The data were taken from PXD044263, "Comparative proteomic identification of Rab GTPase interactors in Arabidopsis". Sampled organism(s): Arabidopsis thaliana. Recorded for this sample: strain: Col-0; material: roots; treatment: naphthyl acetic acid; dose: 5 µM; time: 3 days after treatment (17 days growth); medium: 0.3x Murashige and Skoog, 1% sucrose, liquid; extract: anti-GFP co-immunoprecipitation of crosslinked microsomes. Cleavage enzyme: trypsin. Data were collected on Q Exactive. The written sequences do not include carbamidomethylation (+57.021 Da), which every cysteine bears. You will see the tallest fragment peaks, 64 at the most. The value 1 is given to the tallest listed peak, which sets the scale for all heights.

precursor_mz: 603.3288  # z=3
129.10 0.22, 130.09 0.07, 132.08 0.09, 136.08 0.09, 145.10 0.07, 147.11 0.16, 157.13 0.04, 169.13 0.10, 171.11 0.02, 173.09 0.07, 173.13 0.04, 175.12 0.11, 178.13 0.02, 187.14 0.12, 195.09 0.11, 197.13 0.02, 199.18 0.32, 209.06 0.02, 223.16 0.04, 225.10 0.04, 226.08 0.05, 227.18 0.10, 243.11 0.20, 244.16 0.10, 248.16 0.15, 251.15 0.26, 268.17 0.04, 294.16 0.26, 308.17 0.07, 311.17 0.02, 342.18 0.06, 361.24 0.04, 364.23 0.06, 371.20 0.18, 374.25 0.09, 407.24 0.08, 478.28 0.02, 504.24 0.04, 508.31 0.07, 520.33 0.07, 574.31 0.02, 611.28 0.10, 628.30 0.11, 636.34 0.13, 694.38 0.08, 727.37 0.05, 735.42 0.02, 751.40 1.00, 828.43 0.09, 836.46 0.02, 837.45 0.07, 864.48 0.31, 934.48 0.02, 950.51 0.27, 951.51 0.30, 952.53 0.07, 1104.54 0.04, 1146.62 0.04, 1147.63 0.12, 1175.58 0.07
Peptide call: LLVGHLAFETVQEHSK, probability 99%
Modifications: none | Calculated monoisotopic mass: 1806.9628 Da | Error: +1.0 ppm | Explained intensity: 30% | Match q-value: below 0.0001 | Precursor neutral mass: 1806.965 Da
Annotation: 147.11: y1, 371.20: y3, 628.30: y5, 727.37: y6, 828.43: y7, 1104.54: y9, 1175.58: y10, 227.18: b2, 520.33: b5, 129.10: y1-H2O, 130.09: y1-NH3, 611.28: y5-NH3, 199.18: a2, 294.16: int VGH, 308.17: int GHL, 407.24: int LVGH
Probably mixed in: NQVAMNPVNTVFDAKR (3+, m/z 601.98): 175.12: y1, 243.11: b2, 342.18: b3, 374.25: y3, 636.34: y5, 735.42: y6, 836.46: y7, 950.51: y8, 1146.62: y10